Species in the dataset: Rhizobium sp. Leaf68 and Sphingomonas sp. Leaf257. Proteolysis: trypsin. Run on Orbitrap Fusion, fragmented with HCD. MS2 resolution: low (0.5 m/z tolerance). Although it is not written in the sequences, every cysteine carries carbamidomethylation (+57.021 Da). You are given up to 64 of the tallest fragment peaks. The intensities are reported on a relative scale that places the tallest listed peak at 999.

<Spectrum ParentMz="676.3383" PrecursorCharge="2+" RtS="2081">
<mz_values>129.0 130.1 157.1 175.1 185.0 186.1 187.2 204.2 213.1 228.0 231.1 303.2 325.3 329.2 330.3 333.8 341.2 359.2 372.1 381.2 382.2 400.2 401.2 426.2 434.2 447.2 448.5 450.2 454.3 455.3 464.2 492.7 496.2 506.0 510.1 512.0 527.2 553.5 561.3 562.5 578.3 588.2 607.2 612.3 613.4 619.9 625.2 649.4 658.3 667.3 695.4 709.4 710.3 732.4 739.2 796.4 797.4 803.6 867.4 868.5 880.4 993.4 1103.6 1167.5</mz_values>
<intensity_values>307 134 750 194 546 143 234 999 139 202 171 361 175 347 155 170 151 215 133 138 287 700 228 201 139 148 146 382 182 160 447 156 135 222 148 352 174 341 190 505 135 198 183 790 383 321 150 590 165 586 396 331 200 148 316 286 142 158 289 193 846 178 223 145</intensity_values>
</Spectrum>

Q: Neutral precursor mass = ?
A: With 1.00728 as the proton mass, (m/z − 1.00728) × 2 = 1350.662 Da.

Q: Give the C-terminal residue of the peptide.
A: Residue: lysine (K).

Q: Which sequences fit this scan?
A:
#1 IAGGGEAM[+15.9949]AQFVGK (0.99)

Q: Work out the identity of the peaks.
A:
  204.2 y2
  303.2 y3
  450.2 y4
  578.3 y5
  649.4 y6
  796.4 y7
  867.4 y8
  434.2 y8^2
  527.2 y10^2
  1167.5 y12
  619.9 y13^2
  185.0 b2
  129.0 y1-H2O
  187.2 y2-NH3
  561.3 y5-NH3
  157.1 a2
  667.3 prec-H2O^2
  797.4 y7 13C
  868.5 y8 13C

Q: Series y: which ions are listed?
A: y2, y3, y4, y5, y6, y7, y8, y10, y12 and y13.

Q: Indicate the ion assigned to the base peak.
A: That peak, m/z 204.2, is y2: the last 2 residues (GK), charge 1+.